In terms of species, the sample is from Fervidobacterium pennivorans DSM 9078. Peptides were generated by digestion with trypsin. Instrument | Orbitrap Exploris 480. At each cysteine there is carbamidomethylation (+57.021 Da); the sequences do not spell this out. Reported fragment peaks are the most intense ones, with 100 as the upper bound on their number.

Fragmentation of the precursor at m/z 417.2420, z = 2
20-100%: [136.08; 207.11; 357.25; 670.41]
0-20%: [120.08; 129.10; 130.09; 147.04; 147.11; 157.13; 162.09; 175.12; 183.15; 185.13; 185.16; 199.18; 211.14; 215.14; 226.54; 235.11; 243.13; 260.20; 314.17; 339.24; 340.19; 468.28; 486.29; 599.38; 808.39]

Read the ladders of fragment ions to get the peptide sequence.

The precursor at m/z 417.2420 with charge 2+ has a neutral mass of 832.469 Da.

From a start of water plus a proton (19.018), the y ions read from the C-terminal end:
y1 147.11: +128.09 = K
y2 260.20: +113.09 = L/I
y3 357.25: +97.05 = P
y4 486.29: +129.04 = E
y5 599.38: +113.09 = L/I
y6 670.41: +71.03 = A
Gap from the last y ion to MH+: 163.07 = Y

The peptide that matches is YALEPLK, with a calculated mass of 832.469 Da. Telling L from I takes more than these masses.

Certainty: 99%
Interpreted peaks: 147.11: y(1), 260.20: y(2), 357.25: y(3), 486.29: y(4), 599.38: y(5), 670.41: y(6), 235.11: b(2), 129.10: y(1)-H2O, 130.09: y(1)-NH3, 339.24: y(3)-H2O, 468.28: y(4)-H2O, 207.11: a(2), 157.13: int AL-CO, 183.15: int PL-CO, 185.13: int AL, 211.14: int PL, 215.14: int LE-CO, 243.13: int LE, 314.17: int ALE, 340.19: int LEP, 136.08: imm Y